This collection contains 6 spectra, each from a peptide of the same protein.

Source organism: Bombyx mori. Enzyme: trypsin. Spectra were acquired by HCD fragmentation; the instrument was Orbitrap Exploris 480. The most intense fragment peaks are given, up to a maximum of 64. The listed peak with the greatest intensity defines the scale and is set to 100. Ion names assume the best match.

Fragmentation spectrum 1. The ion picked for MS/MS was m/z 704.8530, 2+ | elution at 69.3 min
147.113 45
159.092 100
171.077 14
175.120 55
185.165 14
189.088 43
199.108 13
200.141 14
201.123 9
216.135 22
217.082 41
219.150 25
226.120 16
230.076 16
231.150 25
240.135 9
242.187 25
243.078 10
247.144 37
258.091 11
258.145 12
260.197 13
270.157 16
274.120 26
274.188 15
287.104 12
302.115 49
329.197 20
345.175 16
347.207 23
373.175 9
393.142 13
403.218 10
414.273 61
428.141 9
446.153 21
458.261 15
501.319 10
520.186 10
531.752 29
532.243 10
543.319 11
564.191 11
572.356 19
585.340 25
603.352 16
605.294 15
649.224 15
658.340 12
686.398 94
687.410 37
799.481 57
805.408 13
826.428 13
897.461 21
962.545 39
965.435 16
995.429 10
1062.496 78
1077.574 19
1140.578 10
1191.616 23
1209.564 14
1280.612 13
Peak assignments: 147.113 y(1) +K | 260.197 y(2) +L | 414.273 y(4) +PG | 543.319 y(5) +E | 658.340 y(6) +D | 805.408 y(7) +F | 965.435 y(8) +C(+57.02) | 1062.496 y(9) +P | 531.752 y(9)++ | 1209.564 y(10) +F | 605.294 y(10)++ | 1280.612 y(11) +A | 200.141 b(2) +KA | 347.207 b(3) +F | 995.429 b(8) | 242.187 y(2)-H2O | 329.197 b(3)-H2O | 520.186 PC(+57.02)FD internal
Top candidate: KAFPC(+57.02)FDEPGLK
ID confidence: 99%
Probably mixed in: SENDYINANLVR [z=2] - 175.120 y(1) | 217.082 b(2) | 274.188 y(2) | 446.153 b(4) | 501.319 y(4) | 572.356 y(5) | 686.398 y(6) | 799.481 y(7) | 962.545 y(8) | 1077.574 y(9) | 1191.616 y(10)

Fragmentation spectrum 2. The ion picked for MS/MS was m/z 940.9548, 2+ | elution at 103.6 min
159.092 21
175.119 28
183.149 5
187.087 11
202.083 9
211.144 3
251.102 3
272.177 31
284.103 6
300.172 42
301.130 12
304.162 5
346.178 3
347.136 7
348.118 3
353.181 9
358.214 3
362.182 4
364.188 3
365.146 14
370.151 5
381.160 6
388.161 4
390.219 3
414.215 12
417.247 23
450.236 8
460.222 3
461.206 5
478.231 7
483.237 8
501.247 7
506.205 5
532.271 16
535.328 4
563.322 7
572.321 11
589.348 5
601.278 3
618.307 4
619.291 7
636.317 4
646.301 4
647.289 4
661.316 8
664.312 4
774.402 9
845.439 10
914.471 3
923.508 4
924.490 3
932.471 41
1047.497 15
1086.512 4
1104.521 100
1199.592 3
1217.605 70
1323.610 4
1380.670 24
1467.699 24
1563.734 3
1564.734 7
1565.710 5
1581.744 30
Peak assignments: 175.119 y(1) +R | 304.162 y(2) +E | 417.247 y(3) +I | 532.271 y(4) +D | 661.316 y(5) +E | 774.402 y(6) +L | 845.439 y(7) +A | 932.471 y(8) +S | 1047.497 y(9) +D | 1104.521 y(10) +G | 1217.605 y(11) +L | 1380.670 y(12) +Y | 1467.699 y(13) +S | 1581.744 y(14) +N | 300.172 b(2) +LW | 414.215 b(3) +N | 501.247 b(4) +S | 664.312 b(5) +Y | 1086.512 y(10)-H2O | 1199.592 y(11)-H2O | 1563.734 y(14)-H2O | 483.237 b(4)-H2O | 646.301 b(5)-H2O | 647.289 b(5)-NH3 | 272.177 a(2) | 636.317 a(5) | 202.083 NS internal | 251.102 SY internal | 301.130 WN internal | 346.178 SYL-H2O internal | 347.136 NSY-H2O internal | 364.188 SYL internal | 365.146 NSY internal | 370.151 WNS-H2O internal | 388.161 WNS internal | 478.231 NSYL internal | 159.092 immonium W
Top candidate: LWNSYLGDSALEDIER
ID confidence: 99%

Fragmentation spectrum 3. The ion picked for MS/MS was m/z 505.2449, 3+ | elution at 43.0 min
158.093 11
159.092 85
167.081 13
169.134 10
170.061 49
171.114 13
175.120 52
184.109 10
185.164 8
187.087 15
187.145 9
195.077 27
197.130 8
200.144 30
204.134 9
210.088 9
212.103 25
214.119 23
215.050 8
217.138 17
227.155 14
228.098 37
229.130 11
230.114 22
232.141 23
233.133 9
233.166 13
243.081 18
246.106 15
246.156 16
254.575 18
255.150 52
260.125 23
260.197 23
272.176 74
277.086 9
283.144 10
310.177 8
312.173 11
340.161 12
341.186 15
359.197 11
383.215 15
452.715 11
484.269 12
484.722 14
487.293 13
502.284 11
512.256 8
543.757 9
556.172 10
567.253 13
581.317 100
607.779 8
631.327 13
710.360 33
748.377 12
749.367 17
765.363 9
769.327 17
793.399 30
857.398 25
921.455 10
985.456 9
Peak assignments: 175.120 y(1) +R | 246.156 y(2) +A | 383.215 y(3) +H | 484.269 y(4) +T | 581.317 y(5) +P | 710.360 y(6) +E | 857.398 y(7) +M(+15.99) | 985.456 y(8) +Q | 543.757 y(9)++ +T | 607.779 y(11)++ +GA | 158.093 y(1)-NH3 | 229.130 y(2)-NH3 | 793.399 y(7)-CH4SO | 921.455 y(8)-CH4SO | 484.722 y(8)-NH3++ | 272.176 a(2) | 212.103 GAT-H2O internal | 230.114 GAT internal | 159.092 immonium W
Top candidate: WLGATQM(+15.99)EPTHAR
ID confidence: 99%

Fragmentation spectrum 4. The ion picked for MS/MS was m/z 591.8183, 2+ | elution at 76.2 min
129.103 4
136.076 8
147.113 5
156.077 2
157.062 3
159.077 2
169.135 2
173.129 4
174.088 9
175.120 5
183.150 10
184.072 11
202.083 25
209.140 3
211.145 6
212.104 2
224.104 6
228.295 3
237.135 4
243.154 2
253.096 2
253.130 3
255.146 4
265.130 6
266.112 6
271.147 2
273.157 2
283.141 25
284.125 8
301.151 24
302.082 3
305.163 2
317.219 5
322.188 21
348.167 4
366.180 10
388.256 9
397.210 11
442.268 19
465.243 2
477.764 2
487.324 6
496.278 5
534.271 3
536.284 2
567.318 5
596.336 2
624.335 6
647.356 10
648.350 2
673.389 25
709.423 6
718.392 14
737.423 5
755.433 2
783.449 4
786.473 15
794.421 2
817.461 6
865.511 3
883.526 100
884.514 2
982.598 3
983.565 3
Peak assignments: 175.120 y(1) +R | 322.188 y(2) +F | 534.271 y(4) +PD | 647.356 y(5) +L | 718.392 y(6) +A | 817.461 y(7) +V | 477.764 y(8)++ +H | 366.180 b(3) +LDH | 465.243 b(4) +V | 536.284 b(5) +A | 305.163 y(2)-NH3 | 348.167 b(3)-H2O
Top candidate: LDHVALPDFR
ID confidence: 99%
Probably mixed in: NSVPLGEVAGLK [z=2] - 147.113 y(1) | 202.083 b(2) | 301.151 b(3) | 317.219 y(3) | 388.256 y(4) | 487.324 y(5) | 673.389 y(7) | 786.473 y(8) | 883.526 y(9) | 982.598 y(10)

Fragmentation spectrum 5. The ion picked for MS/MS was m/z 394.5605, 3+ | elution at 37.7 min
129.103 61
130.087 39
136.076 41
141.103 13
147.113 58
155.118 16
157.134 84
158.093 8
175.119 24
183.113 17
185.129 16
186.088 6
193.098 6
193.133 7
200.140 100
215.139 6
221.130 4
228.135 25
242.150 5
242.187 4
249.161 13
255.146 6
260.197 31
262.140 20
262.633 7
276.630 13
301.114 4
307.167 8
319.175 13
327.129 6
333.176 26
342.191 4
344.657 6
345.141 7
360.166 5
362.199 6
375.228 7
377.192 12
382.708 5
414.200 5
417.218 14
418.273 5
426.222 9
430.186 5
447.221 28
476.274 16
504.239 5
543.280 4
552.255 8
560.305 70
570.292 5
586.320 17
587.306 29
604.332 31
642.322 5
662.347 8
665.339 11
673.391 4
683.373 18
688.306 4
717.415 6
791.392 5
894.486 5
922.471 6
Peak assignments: 147.113 y(1) +K | 260.197 y(2) +L | 552.255 b(4) | 276.630 b(4)++ | 665.339 b(5) +I | 333.176 b(5)++ | 382.708 b(6)++ +V | 426.222 b(7)++ +S | 922.471 b(8) +A | 129.103 y(1)-H2O | 130.087 y(1)-NH3 | 242.187 y(2)-H2O | 417.218 b(7)-H2O++ | 894.486 a(8)
Top candidate: HREEIVSALK
ID confidence: 99%

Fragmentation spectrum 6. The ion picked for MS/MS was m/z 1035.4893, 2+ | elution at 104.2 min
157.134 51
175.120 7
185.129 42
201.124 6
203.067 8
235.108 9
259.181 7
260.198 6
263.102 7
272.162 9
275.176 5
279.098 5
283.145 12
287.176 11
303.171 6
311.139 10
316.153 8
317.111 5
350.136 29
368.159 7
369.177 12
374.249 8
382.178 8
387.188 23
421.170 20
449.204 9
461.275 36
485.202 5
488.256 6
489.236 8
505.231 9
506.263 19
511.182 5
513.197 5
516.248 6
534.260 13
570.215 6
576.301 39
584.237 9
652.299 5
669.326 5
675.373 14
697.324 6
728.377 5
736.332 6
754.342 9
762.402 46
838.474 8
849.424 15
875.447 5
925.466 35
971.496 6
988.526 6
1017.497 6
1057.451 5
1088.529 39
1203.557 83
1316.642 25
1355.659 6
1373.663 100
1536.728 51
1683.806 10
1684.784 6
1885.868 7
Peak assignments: 260.198 y(2) +LK | 461.275 y(4) +SN | 576.301 y(5) +D | 675.373 y(6) +V | 762.402 y(7) +S | 925.466 y(8) +Y | 1088.529 y(9) +Y | 1203.557 y(10) +D | 1316.642 y(11) +I | 1373.663 y(12) +G | 1536.728 y(13) +Y | 1683.806 y(14) +F | 1885.868 y(16) +SD | 185.129 b(2) +AL | 272.162 b(3) +S | 387.188 b(4) +D | 534.260 b(5) +F | 697.324 b(6) +Y | 754.342 b(7) +G | 1355.659 y(12)-H2O | 369.177 b(4)-H2O | 516.248 b(5)-H2O | 736.332 b(7)-H2O | 849.424 b(8)-H2O | 157.134 a(2) | 506.263 a(5) | 669.326 a(6) | 201.124 LS internal | 203.067 SD internal | 235.108 DF-CO internal | 263.102 DF internal | 279.098 DY internal | 283.145 FY-CO internal | 311.139 FY internal | 316.153 LSD internal | 317.111 DSN internal | 350.136 SDF internal | 368.159 FYG internal | 449.204 YGID internal | 513.197 SDFY internal
Top candidate: ALSDFYGIDYYSVDSNLK
ID confidence: 99%

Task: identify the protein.
Aminopeptidase (101736750, I3VR76).

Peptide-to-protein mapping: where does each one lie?
WLGATQMEPTHAR (153-165), KAFPCFDEPGLK (166-177), ALSDFYGIDYYSVDSNLK (270-287), LDHVALPDFR (288-297), LWNSYLGDSALEDIER (658-673), HREEIVSALK (897-906).

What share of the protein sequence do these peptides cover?
The covered part amounts to 79 of 930 residues (8%).